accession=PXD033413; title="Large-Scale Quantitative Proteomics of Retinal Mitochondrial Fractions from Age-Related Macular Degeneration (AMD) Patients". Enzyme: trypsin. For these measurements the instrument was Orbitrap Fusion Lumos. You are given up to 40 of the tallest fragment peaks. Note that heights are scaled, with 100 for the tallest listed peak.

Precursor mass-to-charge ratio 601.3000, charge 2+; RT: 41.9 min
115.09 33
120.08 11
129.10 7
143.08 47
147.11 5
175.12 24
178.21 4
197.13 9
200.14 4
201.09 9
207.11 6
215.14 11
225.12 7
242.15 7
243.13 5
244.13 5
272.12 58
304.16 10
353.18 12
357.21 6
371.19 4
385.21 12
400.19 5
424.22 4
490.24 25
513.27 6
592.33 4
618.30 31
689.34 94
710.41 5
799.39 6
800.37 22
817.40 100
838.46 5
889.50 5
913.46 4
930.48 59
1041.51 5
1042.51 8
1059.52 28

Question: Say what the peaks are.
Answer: a(2) at 115.09, b(2) at 143.08, y(1) at 175.12, AE internal at 201.09, EL-28 internal at 215.14, EL-18 internal at 225.12, LQ internal at 242.15, EL internal at 243.13, a(3) at 244.13, b(3) at 272.12, y(2) at 304.16, ELQ-18 internal at 353.18, a(4) at 357.21, ELQ internal at 371.19, b(4) at 385.21, y(6)-18^2 at 400.19, y(3) at 490.24, b(5) at 513.27, y(4) at 618.30, y(5) at 689.34, y(6)-18 at 799.39, y(6)-17 at 800.37, y(6) at 817.40, y(7)-17 at 913.46, y(7) at 930.48, y(8)-18 at 1041.51, y(8) at 1059.52

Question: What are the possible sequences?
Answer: {"AAELQAQWER": "99%"}